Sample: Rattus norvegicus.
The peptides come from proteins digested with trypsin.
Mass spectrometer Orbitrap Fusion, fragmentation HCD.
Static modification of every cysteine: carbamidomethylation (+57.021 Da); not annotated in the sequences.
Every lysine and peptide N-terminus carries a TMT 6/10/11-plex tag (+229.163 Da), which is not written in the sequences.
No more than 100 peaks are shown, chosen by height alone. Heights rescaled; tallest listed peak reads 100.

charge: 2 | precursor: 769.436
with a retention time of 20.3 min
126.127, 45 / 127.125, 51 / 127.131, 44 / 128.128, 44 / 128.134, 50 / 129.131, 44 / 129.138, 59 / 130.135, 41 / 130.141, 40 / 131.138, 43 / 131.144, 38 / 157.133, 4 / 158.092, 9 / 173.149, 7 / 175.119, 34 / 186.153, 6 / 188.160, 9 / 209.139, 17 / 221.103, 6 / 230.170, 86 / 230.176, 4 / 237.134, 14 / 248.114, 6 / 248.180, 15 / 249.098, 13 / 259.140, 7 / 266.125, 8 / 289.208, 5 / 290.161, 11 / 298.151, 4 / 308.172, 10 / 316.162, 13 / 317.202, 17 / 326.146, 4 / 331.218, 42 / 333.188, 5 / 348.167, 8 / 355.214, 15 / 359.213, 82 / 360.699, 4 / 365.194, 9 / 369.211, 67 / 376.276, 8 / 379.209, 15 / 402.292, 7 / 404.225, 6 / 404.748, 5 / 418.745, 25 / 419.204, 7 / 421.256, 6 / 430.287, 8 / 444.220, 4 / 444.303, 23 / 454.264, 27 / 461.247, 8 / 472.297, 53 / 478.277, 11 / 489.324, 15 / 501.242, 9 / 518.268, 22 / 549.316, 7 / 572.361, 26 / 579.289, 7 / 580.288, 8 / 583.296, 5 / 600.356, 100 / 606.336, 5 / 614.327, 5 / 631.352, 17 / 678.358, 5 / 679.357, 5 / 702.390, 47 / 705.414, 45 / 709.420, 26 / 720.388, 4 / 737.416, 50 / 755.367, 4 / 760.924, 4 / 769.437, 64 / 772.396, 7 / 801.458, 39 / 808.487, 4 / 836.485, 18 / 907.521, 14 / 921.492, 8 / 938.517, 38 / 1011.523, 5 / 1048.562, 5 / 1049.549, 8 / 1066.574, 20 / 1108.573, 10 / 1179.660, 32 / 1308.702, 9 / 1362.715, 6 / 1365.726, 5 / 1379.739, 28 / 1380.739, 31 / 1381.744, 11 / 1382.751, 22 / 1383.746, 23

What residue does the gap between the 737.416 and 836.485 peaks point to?
The separation is 99.069, consistent with valine (V) at residue mass 99.068.

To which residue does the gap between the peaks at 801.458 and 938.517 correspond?
gap=137.059; residue=histidine (H); residue mass=137.059

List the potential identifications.
ELQHVALGGAGTR
Probability correct: 99%
Next best: none found

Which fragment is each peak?
175.119 → y1+
333.188 → y3+
404.225 → y4+
461.247 → y5+
518.268 → y6+
631.352 → y7+
702.390 → y8+
801.458 → y9+
938.517 → y10+
1066.574 → y11+
1179.660 → y12+
359.213 → b1+
472.297 → b2+
600.356 → b3+
737.416 → b4+
836.485 → b5+
907.521 → b6+
454.264 → b6++
158.092 → y1-NH3+
259.140 → y2-NH3+
316.162 → y3-NH3+
444.220 → y5-NH3+
501.242 → y6-NH3+
614.327 → y7-NH3+
921.492 → y10-NH3+
1048.562 → y11-H2O+
1049.549 → y11-NH3+
720.388 → b4-NH3+
331.218 → a1+
444.303 → a2+
572.361 → a3+
709.420 → a4+
808.487 → a5+
760.924 → precursor-NH3++
769.437 → precursor++
209.139 → internal-HV-CO
237.134 → internal-HV
266.125 → internal-QH
308.172 → internal-HVA
365.194 → internal-QHV
379.209 → internal-LQH
421.256 → internal-HVAL
478.277 → internal-LQHV
230.170 → intact tag
126.127 → reporter
127.125 → reporter
127.131 → reporter
128.128 → reporter
128.134 → reporter
129.131 → reporter
129.138 → reporter
130.135 → reporter
130.141 → reporter
131.138 → reporter
131.144 → reporter

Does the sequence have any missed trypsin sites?
There are none.

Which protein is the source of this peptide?
Secretory carrier-associated membrane protein (Scamp3, E9PTW1), residues 122 to 134.